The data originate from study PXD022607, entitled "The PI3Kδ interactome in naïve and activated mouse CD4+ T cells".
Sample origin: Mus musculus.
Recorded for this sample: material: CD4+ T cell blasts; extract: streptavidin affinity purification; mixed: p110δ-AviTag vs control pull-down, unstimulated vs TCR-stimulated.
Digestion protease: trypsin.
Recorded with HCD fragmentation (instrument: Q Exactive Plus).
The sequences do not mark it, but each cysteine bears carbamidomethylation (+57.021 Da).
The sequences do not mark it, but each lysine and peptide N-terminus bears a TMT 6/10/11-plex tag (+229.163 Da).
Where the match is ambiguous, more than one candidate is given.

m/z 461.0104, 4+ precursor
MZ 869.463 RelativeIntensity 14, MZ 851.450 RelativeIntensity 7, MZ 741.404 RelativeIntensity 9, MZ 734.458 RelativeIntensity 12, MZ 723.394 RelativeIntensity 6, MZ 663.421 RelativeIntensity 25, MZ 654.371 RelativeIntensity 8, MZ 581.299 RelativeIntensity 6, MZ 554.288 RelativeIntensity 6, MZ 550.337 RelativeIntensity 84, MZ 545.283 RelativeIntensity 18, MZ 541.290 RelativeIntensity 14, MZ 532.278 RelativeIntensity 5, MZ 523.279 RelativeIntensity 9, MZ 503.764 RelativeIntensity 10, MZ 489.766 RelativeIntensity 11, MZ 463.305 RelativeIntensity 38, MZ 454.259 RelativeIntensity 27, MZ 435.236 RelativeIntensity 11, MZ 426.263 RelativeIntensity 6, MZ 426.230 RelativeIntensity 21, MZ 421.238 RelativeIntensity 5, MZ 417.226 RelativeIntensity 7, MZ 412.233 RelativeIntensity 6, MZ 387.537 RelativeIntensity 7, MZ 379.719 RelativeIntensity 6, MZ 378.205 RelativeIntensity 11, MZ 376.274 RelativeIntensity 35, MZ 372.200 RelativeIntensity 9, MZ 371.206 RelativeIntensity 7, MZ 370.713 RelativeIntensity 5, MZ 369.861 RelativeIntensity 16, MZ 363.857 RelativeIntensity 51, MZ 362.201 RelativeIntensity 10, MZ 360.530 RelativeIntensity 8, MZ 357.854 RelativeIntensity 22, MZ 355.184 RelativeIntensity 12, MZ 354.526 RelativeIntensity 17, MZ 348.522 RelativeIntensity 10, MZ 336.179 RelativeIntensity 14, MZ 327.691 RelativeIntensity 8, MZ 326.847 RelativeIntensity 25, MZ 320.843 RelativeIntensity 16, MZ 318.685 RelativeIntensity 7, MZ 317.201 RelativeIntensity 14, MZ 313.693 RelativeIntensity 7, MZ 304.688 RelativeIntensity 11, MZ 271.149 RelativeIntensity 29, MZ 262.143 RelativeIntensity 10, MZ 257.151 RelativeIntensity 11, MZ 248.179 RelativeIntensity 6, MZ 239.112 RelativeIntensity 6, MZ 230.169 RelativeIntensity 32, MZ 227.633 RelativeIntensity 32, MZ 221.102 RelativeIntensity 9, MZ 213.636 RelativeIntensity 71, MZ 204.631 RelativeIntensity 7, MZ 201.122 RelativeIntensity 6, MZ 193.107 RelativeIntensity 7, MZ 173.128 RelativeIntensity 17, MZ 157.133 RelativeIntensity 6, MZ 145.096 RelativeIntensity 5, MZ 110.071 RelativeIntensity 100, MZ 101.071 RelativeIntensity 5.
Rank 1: SHSLSQHTAISSK
Chance of being right: 0.99
Elemental formula: C73[13C]8H135N21[15N]2O25
Intensity explained: 65%
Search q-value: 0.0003
From protein: Nuclear pore complex protein Nup153 (Nup153, E9Q3G8)
Location: 216-228
Protein's organism: Mus musculus
Residues the ladder does not order: none
Explained peaks: 101.071 -> Q immonium | 110.071 -> H immonium | 173.128 -> internal SL-CO | 201.122 -> internal SL | 221.102 -> internal HT-H2O | 227.633 -> b2^2 | 230.169 -> whole tag | 239.112 -> internal HT | 262.143 -> b3-H2O^2 | 271.149 -> b3^2 | 317.201 -> b1 | 318.685 -> b4-H2O^2 | 327.691 -> b4^2 | 336.179 -> b7^3 | 362.201 -> b5-H2O^2 | 369.861 -> b8^3 | 371.206 -> b5^2 | 376.274 -> y1 | 426.230 -> b6-H2O^2 | 426.263 -> a2 | 435.236 -> b6^2 | 454.259 -> b2 | 463.305 -> y2 | 503.764 -> b7^2 | 523.279 -> b3-H2O | 541.290 -> b3 | 545.283 -> b8-H2O^2 | 550.337 -> y3 | 554.288 -> b8^2 | 581.299 -> b9-NH3^2 | 654.371 -> b4 | 663.421 -> y4 | 723.394 -> b5-H2O | 734.458 -> y5 | 741.404 -> b5 | 851.450 -> b6-H2O | 869.463 -> b6